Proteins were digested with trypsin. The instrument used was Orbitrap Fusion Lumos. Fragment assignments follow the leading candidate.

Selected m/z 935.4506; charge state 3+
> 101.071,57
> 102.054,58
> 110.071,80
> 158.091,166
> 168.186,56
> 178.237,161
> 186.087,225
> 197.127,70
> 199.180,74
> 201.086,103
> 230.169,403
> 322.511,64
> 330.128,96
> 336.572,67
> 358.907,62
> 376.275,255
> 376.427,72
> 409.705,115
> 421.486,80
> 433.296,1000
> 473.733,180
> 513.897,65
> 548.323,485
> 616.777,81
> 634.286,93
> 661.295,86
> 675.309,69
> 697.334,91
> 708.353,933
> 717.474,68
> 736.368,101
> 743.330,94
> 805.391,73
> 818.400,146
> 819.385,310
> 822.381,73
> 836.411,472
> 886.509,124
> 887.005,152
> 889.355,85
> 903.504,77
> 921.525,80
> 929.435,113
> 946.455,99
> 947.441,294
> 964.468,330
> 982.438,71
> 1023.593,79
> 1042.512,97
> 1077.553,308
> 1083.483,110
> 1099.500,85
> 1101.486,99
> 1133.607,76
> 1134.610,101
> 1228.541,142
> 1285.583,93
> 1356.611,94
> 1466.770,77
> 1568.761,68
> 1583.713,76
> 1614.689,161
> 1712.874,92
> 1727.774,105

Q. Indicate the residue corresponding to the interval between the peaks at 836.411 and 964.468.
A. With a residue mass of 128.059, glutamine (Q) matches the gap of 128.057.

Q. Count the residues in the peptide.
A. A total of 23 residues.

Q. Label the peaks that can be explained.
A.
- 376.28: y(1) +K(+229.16)
- 433.30: y(2) +G
- 548.32: y(3) +D
- 708.35: y(4) +C(+57.02)
- 836.41: y(5) +Q
- 964.47: y(6) +Q
- 1077.55: y(7) +L
- 186.09: b(2) +NA
- 805.39: b(8)
- 1083.48: b(10) +YD
- 1285.58: b(12) +TT
- 1356.61: b(13) +A
- 743.33: b(14)^2+ +E
- 1614.69: b(15) +E
- 1727.77: b(16) +I
- 818.40: y(5)-18
- 819.39: y(5)-17
- 409.71: y(5)-18^2+
- 946.46: y(6)-18
- 947.44: y(6)-17
- 473.73: y(6)-18^2+
- 634.29: b(12)-18^2+
- 158.09: a(2)
- 929.44: precursor-18^3+
- 201.09: int. AE
- 330.13: int. AEE
- 101.07: imm. Q
- 102.05: imm. E
- 110.07: imm. H
- 230.17: intact tag

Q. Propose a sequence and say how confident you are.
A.
#1 NASNPLAHYDTTAEEILQQC(+57.02)DGK(+229.16) 99%